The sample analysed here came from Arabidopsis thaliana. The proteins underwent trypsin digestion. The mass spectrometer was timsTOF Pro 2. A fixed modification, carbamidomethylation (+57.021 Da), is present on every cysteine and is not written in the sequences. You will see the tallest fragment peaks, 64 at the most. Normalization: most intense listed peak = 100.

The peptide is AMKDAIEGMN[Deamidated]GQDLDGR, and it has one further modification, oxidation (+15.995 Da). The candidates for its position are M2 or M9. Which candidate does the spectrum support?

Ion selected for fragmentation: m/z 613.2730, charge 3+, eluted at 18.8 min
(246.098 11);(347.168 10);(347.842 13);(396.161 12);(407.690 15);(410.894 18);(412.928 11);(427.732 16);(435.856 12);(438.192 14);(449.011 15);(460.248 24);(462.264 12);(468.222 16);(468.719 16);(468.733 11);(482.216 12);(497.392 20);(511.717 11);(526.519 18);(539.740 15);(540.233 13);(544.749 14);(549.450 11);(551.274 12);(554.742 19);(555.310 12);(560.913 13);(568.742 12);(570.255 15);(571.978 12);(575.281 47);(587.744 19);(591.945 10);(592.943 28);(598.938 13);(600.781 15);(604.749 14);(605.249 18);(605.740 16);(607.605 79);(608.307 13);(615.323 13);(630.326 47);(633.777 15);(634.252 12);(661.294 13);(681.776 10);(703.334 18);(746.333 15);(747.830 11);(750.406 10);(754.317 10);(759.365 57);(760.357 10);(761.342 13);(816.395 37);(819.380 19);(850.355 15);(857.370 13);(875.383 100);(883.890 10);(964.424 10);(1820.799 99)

With the modification on M9 there is a fit to b6 at 630.326, b7 at 759.365 and b8 at 816.395; with it on M2 there is not. M9 is the modified position, so the peptide reads AMKDAIEGM[Oxidation]N[Deamidated]GQDLDGR.

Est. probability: 0.95
Fragment ions: 347.168 y3; 460.248 y4; 575.281 y5; 703.334 y6; 760.357 y7; 875.383 y8; 438.192 y8^2; 511.717 y9^2; 540.233 y10^2; 604.749 y11^2; 661.294 y12^2; 754.317 y14^2; 883.890 y16^2; 630.326 b6; 759.365 b7; 816.395 b8; 482.216 b9^2; 539.740 b10^2; 746.333 b14^2; 857.370 y8-H2O; 591.945 prec-CH4SO^3; 607.605 prec-NH3^3; 605.249 y11^2+i